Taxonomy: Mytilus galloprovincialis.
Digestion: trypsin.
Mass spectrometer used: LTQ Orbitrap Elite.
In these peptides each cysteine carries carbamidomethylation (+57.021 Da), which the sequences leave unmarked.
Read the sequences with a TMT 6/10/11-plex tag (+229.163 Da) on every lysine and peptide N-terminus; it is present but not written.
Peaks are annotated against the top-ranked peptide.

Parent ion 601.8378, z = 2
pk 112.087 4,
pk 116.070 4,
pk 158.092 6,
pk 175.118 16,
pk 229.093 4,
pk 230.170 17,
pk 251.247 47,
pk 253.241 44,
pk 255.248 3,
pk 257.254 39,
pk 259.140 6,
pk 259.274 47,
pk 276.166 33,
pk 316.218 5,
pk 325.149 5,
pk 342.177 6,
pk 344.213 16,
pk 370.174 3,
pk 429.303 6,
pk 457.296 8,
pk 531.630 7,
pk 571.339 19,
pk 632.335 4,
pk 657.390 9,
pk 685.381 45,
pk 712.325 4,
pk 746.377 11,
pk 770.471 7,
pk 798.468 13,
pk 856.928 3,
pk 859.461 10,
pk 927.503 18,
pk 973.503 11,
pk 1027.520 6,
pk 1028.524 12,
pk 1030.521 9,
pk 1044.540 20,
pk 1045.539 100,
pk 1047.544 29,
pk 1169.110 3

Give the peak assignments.
m/z 175.118: y1
m/z 276.166: y2
m/z 632.335: y5
m/z 746.377: y6
m/z 859.461: y7
m/z 344.213: b1
m/z 457.296: b2
m/z 571.339: b3
m/z 685.381: b4
m/z 798.468: b5
m/z 927.503: b6
m/z 158.092: y1-NH3
m/z 259.140: y2-NH3
m/z 316.218: a1
m/z 429.303: a2
m/z 657.390: a4
m/z 770.471: a5
m/z 342.177: INN internal
m/z 112.087: R-NH3 immonium
m/z 230.170: tag ion

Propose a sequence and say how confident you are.
* NINNLETR, 99%

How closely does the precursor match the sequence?
From the calculated m/z, 601.8382, an error of -0.6 ppm follows.

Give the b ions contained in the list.
b1, b2, b3, b4, b5 and b6.

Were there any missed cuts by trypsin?
The peptide contains none.